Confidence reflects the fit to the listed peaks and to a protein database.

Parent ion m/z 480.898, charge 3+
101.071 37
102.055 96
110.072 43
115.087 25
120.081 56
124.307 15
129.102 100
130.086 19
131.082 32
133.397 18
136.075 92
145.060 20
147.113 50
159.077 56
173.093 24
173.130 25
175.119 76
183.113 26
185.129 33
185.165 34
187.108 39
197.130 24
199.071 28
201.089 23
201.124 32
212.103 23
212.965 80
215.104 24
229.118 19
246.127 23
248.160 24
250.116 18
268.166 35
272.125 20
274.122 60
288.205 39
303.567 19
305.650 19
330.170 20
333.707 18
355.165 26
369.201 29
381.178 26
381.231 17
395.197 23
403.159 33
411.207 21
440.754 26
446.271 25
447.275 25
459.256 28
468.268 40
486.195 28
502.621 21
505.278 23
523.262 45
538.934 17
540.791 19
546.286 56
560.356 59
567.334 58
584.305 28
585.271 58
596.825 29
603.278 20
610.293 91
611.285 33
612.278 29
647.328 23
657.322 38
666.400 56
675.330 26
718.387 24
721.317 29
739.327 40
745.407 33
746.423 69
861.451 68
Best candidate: VC(+71.04)VETVESGAM(+15.99)TK
ID confidence: good
Elemental formula: C58H101N15O23S2
Bond coverage: 8 of 12
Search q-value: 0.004
Protein match: Isocitrate dehydrogenase [NADP], mitochondrial (IDH2, Q04467)
Location: 401-413
Measured neutral mass: 1439.672 Da
Order not shown by the fragments: V1-C2, V3-T5, G9-A10
Labelled peaks: y1 at 147.113 | y2 at 248.160 | y3 at 395.197 | y5 at 523.262 | y6 at 610.293 | y6(2+) at 305.650 | y7 at 739.327 | b2 at 274.122 | b5 at 603.278 | y1-18 at 129.102 | y1-17 at 130.086 | y5-64 at 459.256 | y6-64 at 546.286 | y7-64 at 675.330 | y7-18 at 721.317 | b5-18 at 585.271 | a2 at 246.127 | immonium E at 102.055

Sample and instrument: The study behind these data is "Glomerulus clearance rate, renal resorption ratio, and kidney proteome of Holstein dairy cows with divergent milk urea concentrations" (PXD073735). Sample: Bos taurus. Sample conditions: strain: German Holstein; material: kidney cortex and medulla; medium: total mixed ration, 15% crude protein. Digested with trypsin. What were the spectra measured on? Q Exactive HF.